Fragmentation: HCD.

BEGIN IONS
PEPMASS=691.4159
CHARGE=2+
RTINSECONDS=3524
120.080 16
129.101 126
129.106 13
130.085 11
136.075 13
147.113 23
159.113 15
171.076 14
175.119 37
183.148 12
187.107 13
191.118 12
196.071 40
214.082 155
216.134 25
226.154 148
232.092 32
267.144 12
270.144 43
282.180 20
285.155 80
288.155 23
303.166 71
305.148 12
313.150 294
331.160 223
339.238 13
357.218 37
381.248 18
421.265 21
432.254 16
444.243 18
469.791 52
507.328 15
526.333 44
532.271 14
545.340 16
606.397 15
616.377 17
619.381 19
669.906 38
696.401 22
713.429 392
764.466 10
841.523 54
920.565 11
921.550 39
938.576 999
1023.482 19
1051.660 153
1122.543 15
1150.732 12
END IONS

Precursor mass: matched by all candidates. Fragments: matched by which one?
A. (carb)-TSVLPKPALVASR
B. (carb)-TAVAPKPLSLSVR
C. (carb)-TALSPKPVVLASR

Choice A, (carb)-TSVLPKPALVASR.

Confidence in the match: almost certain
Marked peaks:
  159.113 SV-28 internal
  175.119 y1
  187.107 SV internal
  214.082 b2-18
  226.154 PK internal
  232.092 b2
  282.180 PAL internal
  303.166 a3
  313.150 b3-18
  331.160 b3
  339.238 LPK internal
  357.218 y7^2
  381.248 PALV internal
  421.265 y8^2
  432.254 y4
  444.243 b4
  469.791 y9^2
  507.328 PKPAL internal
  526.333 y10^2
  545.340 y5
  606.397 PKPALV internal
  616.377 y6
  619.381 y12^2
  696.401 y7-17
  713.429 y7
  841.523 y8
  920.565 y9-18
  921.550 y9-17
  938.576 y9
  1051.660 y10
  1150.732 y11